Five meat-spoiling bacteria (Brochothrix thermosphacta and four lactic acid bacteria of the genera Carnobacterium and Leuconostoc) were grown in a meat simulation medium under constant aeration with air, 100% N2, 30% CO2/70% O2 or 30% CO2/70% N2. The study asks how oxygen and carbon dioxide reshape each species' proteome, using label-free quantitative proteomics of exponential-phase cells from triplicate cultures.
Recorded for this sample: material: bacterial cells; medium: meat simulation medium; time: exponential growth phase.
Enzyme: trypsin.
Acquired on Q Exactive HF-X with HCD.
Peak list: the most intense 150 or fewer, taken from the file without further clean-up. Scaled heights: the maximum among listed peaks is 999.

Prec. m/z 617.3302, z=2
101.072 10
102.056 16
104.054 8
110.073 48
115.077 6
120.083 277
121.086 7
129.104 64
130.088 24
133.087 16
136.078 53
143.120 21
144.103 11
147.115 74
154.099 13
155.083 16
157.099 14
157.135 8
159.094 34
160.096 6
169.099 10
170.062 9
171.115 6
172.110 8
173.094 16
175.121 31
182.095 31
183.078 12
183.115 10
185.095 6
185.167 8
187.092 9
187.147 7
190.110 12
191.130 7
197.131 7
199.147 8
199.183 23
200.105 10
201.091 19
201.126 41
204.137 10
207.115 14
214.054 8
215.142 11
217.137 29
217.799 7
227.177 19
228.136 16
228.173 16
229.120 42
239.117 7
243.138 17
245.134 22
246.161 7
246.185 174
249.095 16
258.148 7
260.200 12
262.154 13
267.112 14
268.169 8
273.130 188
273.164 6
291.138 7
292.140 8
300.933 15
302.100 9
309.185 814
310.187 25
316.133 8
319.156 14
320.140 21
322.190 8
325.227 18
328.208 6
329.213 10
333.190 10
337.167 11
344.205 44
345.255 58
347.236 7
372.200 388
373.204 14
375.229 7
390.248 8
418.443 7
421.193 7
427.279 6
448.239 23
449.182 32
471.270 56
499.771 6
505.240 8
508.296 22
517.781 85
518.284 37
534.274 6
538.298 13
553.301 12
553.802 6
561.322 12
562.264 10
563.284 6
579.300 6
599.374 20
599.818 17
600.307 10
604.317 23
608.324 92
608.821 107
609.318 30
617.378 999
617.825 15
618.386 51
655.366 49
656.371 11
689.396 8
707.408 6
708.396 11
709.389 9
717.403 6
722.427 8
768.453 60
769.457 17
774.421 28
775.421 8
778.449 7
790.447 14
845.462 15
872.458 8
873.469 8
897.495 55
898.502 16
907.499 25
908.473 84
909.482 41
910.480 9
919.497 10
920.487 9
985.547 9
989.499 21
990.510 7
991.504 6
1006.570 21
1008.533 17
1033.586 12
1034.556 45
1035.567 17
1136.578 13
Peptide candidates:
1) QAHELFSVFR: very high
Theoretical neutral mass: 1232.6302 Da; Precursor error: +12.7 ppm; Share of listed intensity explained: 22%; Bond coverage: 8 of 9; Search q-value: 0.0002; From protein: Na+/H+ antiporter (CKN69_12475, A0A2R8A1H5); Residues: 526-535; Measured neutral mass: 1232.646 Da
Peak labels: 175.121 [y1+]; 322.190 [y2+]; 508.296 [y4+]; 655.366 [y5+]; 768.453 [y6+]; 897.495 [y7+]; 1034.556 [y8+]; 517.781 [y8++]; 553.301 [y9++]; 200.105 [b2+]; 337.167 [b3+]; 579.300 [b5+]; 182.095 [b2-H2O+]; 183.078 [b2-NH3+]; 319.156 [b3-H2O+]; 320.140 [b3-NH3+]; 449.182 [b4-NH3+]; 562.264 [b5-NH3+]; 101.072 [a1+]; 172.110 [a2+]; 608.324 [precursor-H2O++]; 608.821 [precursor-NH3++]; 102.056 [immonium E]; 110.073 [immonium H]; 120.083 [immonium F]; 121.086 [immonium F M+1]; 518.284 [y8++ M+1]; 553.802 [y9++ M+1]; 609.318 [precursor-NH3++ M+1]; 656.371 [y5+ M+1]; 769.457 [y6+ M+1]; 898.502 [y7+ M+1]; 1035.567 [y8+ M+1]